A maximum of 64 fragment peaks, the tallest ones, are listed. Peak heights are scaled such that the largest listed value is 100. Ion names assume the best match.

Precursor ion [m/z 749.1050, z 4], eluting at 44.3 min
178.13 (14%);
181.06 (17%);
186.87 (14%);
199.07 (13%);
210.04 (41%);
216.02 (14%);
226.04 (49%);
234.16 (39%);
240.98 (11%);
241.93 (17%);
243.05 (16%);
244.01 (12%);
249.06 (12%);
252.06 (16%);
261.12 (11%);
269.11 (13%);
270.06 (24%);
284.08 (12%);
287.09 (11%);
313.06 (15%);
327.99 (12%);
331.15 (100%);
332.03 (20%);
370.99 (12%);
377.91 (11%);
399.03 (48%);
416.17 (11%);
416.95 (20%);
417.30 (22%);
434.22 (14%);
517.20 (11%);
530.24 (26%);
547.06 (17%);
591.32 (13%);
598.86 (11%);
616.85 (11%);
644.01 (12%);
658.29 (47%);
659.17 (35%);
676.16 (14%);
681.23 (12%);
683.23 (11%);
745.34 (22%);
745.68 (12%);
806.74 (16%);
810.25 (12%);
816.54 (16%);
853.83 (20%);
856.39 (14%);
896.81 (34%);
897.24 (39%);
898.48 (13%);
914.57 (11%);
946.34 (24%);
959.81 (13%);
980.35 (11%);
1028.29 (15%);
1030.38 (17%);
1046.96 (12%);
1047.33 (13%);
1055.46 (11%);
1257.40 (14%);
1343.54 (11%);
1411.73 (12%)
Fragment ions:
y2 +SK 234.16
y3 +P 331.15
y13++ 745.68
y16++ +SSE 897.24
y17++ +V 946.34
y19++ +NS 1047.33
y22+++ +EPQ 816.54
b2 +[Carbamidomethyl]-QT 287.09
b3 +F 434.22
b4 +L 547.06
b5 +E 676.16
y2-H2O 216.02
y3-H2O 313.06
y12-NH3 1343.54
b2-H2O 269.11
b2-NH3 270.06
b3-H2O 416.17
b4-NH3 530.24
b5-H2O 658.29
Rank 1: [Carbamidomethyl]-QTFLEPQNSVSSEETDDNKQNTLPSK [fair]
Measured neutral mass: 2992.391 Da

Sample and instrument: The proteins had been digested by trypsin. Fragmentation mode: HCD. Low-resolution MS/MS; allow 0.5 m/z on fragment masses.